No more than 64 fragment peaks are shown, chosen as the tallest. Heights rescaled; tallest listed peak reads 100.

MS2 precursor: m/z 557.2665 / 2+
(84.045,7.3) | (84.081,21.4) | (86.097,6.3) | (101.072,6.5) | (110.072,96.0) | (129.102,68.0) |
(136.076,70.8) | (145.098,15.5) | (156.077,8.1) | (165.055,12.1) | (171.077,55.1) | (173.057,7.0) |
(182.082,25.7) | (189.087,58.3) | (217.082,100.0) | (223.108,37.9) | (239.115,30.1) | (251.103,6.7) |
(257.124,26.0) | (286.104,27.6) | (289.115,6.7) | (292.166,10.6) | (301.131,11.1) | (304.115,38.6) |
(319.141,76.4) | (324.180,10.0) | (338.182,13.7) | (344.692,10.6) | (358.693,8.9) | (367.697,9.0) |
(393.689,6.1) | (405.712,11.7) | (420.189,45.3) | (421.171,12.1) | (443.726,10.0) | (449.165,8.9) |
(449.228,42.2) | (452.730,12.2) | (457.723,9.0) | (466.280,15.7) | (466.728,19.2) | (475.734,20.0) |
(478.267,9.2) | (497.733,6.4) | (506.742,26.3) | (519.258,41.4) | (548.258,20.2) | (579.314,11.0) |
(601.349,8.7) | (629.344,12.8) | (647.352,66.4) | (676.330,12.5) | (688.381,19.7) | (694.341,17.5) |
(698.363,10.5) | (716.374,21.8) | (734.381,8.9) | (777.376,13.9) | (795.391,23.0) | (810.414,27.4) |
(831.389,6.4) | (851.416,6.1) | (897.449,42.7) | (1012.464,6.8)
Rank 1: TDSYKVTHY
Match confidence: secure, 99%
Modified residues: none
Explained intensity: 73%
Bonds covered: 8 of 8
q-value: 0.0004
Protein: Nicotinamide phosphoribosyltransferase (NAMPT, P43490)
Position in protein: 15-23
Peak assignments: 84.08 = K-NH3 immonium, 110.07 = H immonium, 136.08 = Y immonium, 182.08 = y1, 189.09 = a2, 217.08 = b2, 223.11 = internal-SY-CO, 239.12 = internal-TH, 251.10 = internal-SY, 286.10 = b3-H2O, 292.17 = internal-YK, 301.13 = y2-H2O, 304.12 = b3, 319.14 = y2, 324.18 = y5²⁺, 338.18 = internal-VTH, 405.71 = y6²⁺, 420.19 = y3, 449.17 = b4-H2O, 449.23 = y7²⁺, 457.72 = b8-H2O²⁺, 466.28 = internal-KVTH, 466.73 = b8²⁺, 478.27 = internal-SYKV, 497.73 = y8-H2O²⁺, 506.74 = y8²⁺, 519.26 = y4, 548.26 = parent-H2O²⁺, 629.34 = y5-H2O, 647.35 = y5, 676.33 = b6-H2O, 694.34 = b6, 777.38 = b7-H2O, 795.39 = b7, 810.41 = y6, 897.45 = y7

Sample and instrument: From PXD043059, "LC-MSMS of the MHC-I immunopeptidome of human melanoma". The biological material was derived from Homo sapiens. Recorded for this sample: extract: MHC class I immunoprecipitated peptides. These peptides were analyzed without prior protease digestion. Analysis was carried out on orbitrap.